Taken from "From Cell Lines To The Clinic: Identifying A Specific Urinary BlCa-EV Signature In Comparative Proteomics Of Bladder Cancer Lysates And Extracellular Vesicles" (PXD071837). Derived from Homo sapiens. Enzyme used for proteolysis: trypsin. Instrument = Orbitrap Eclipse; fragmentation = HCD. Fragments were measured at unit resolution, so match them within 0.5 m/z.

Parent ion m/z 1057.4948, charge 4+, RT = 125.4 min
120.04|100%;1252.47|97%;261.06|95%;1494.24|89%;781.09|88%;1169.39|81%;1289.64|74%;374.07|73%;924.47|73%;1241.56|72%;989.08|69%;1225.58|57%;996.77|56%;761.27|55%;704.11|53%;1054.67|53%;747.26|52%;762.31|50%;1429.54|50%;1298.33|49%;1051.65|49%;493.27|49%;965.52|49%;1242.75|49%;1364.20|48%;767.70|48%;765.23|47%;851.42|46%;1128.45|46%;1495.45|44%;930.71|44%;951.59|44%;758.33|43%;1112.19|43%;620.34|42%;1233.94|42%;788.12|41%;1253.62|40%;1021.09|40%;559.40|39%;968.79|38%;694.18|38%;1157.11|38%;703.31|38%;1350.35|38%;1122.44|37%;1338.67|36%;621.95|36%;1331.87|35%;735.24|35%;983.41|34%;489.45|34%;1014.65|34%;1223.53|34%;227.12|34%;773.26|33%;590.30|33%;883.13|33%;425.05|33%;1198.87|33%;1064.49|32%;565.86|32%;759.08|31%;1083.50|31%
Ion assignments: 590.30: y_5, 703.31: y_6, 1429.54: y_12, 1054.67: y_17(2+), 1169.39: y_19(2+), 1233.94: y_20(2+), 1128.45: b_9, 1241.56: b_10, 1338.67: b_11, 1223.53: b_10-H2O, 261.06: y_2 or b_2, 120.04: Imm-F, 1242.75: b_10+i
Best candidate: LFYSLNFQDLPEFFEDNMETWMNNFHTLLTLDNK
Assignment confidence: high
PTMs: none
Share of listed intensity explained: 23%
Bonds covered: 9 of 33
Protein match: Exportin-2 (CSE1L, P55060)
Position in protein: 218-251
Species: Homo sapiens
Order not fixed by the main ion series: L1-D9, E12-F14, D16-N17, M18-M22, N23-L28, T30-K34